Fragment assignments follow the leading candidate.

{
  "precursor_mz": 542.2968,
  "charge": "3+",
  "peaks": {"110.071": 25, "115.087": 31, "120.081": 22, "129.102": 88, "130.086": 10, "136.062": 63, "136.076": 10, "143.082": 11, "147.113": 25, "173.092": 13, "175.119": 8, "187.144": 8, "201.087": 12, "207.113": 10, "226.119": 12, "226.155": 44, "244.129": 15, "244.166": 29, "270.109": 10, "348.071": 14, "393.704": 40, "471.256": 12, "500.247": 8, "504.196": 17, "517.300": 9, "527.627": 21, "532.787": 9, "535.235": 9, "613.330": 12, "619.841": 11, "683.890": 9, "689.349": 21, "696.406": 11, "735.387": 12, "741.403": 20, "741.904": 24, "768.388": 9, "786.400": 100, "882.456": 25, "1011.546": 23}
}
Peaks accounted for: -
Top candidate: unassigned
Precursor neutral mass: 1623.869 Da

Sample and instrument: The analysed material came from Borreliella burgdorferi. Sample details: run type: fraction series; strain: B31-5A4; extract: total proteome, high pH reversed-phase fractionation; fraction: fraction 2.